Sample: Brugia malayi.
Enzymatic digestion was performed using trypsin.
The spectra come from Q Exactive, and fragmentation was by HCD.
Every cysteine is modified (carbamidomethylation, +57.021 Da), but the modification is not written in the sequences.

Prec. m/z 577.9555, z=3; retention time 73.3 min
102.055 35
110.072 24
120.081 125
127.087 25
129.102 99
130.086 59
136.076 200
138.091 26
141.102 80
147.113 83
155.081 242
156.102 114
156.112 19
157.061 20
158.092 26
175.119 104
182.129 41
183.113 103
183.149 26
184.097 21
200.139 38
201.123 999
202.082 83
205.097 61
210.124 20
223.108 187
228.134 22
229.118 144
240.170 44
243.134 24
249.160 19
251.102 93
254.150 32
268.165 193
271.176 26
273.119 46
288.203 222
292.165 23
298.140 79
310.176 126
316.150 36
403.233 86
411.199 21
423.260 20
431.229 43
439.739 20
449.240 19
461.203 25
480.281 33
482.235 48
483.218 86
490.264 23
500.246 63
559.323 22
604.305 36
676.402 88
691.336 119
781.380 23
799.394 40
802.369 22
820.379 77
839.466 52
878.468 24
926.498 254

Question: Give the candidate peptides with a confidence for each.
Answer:
1) QVSNAIADLESNSDIR (almost certain)

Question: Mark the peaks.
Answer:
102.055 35 imm E
110.072 24 n/a
120.081 125 n/a
127.087 25 n/a
129.102 99 n/a
130.086 59 n/a
136.076 200 n/a
138.091 26 n/a
141.102 80 n/a
147.113 83 n/a
155.081 242 n/a
156.102 114 n/a
156.112 19 n/a
157.061 20 n/a
158.092 26 y1-NH3+
175.119 104 y1+
182.129 41 n/a
183.113 103 n/a
183.149 26 n/a
184.097 21 n/a
200.139 38 a2+
201.123 999 n/a
202.082 83 n/a
205.097 61 n/a
210.124 20 b2-H2O+
223.108 187 n/a
228.134 22 b2+
229.118 144 n/a
240.170 44 n/a
243.134 24 n/a
249.160 19 n/a
251.102 93 n/a
254.150 32 n/a
268.165 193 n/a
271.176 26 y2-NH3+
273.119 46 internal SNA
288.203 222 y2+
292.165 23 n/a
298.140 79 b3-NH3+
310.176 126 n/a
316.150 36 internal SDI
403.233 86 y3+
411.199 21 b4-H2O+
423.260 20 n/a
431.229 43 n/a
439.739 20 n/a
449.240 19 n/a
461.203 25 n/a
480.281 33 n/a
482.235 48 b5-H2O+
483.218 86 b5-NH3+
490.264 23 y4+
500.246 63 b5+
559.323 22 n/a
604.305 36 y5+
676.402 88 n/a
691.336 119 y6+
781.380 23 b8-H2O+
799.394 40 b8+
802.369 22 y7-H2O+
820.379 77 y7+
839.466 52 n/a
878.468 24 n/a
926.498 254 n/a

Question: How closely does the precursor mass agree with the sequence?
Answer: Computed m/z 577.9551, giving +0.7 ppm error.

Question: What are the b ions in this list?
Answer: b2, b5 and b8.

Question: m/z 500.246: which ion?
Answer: Ion: b5+. m/z: 500.246. Corresponds to the first 5 residues (QVSNA), charge 1+.

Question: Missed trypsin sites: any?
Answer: Missed sites: 0.